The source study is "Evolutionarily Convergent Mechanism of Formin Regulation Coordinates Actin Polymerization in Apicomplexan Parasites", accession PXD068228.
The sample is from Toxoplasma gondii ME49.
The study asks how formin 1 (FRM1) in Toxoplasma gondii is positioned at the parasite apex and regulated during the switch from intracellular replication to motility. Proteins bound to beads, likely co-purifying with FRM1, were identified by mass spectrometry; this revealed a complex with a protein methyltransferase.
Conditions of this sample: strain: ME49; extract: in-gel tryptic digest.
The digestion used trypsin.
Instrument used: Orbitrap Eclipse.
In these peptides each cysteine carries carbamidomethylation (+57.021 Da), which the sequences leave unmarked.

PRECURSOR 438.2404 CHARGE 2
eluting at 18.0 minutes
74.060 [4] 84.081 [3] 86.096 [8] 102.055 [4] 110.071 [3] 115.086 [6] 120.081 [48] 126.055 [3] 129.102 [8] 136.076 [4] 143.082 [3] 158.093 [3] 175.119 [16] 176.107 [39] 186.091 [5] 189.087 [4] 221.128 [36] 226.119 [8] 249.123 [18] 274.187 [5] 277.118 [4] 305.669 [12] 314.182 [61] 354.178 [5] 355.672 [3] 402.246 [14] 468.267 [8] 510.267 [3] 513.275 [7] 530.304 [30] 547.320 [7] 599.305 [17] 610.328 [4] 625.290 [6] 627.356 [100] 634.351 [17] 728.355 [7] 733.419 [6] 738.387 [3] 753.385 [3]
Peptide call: FTPQQVR
Certainty: very high, 99%
Theoretical neutral mass: 874.4661 Da
Precursor mass error: +0.2 ppm
Bond coverage: 5 of 6
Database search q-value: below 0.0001
Neutral mass: 874.466 Da
Fragment ions: 74.060: immonium T; 120.081: immonium F; 158.093: y1-NH3; 175.119: y1; 221.128: a2; 226.119: internal PQ; 249.123: b2; 274.187: y2; 305.669: y5-NH3²⁺; 314.182: y5²⁺; 354.178: internal PQQ; 402.246: y3; 513.275: y4-NH3; 530.304: y4; 610.328: y5-NH3; 627.356: y5